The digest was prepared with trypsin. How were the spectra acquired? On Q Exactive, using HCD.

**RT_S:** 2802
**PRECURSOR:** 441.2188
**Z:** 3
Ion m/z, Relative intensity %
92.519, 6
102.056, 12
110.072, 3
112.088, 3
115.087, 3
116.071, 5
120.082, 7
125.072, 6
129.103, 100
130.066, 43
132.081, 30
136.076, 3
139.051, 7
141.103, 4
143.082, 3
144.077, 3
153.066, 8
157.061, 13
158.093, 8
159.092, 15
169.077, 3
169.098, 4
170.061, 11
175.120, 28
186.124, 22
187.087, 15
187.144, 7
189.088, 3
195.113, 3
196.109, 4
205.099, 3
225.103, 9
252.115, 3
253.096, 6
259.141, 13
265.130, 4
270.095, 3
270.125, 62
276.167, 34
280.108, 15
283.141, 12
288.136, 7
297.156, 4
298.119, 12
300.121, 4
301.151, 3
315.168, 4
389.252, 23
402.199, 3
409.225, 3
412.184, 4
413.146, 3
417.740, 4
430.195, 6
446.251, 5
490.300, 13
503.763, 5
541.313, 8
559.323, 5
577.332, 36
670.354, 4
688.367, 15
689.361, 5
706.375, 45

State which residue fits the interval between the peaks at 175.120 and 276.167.
The difference is 101.047, which corresponds to threonine (T), residue mass 101.048.

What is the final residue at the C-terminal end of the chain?
Arginine, written R.

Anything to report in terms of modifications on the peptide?
Nope.

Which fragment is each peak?
175.120 -> y1 +R; 276.167 -> y2 +T; 389.252 -> y3 +I; 490.300 -> y4 +T; 577.332 -> y5 +S; 706.375 -> y6 +E; 417.740 -> y7 2+ +K; 446.251 -> y8 2+ +G; 503.763 -> y9 2+ +D; 158.093 -> y1-NH3; 259.141 -> y2-NH3; 186.124 -> y3-H2O 2+; 559.323 -> y5-H2O; 688.367 -> y6-H2O; 409.225 -> y7-NH3 2+; 298.119 -> b2-H2O; 413.146 -> b3-H2O; 102.056 -> a1; 288.136 -> a2; 189.088 -> int. ST; 297.156 -> int. GKE-H2O; 301.151 -> int. DGK; 315.168 -> int. GKE; 402.199 -> int. GKES; 430.195 -> int. DGKE; 112.088 -> imm(R-NH3); 159.092 -> imm(W)

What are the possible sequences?
EWDGKESTITR
Conf.: near certain

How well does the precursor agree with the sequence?
The computed m/z is 441.2176; the error is therefore +2.7 ppm.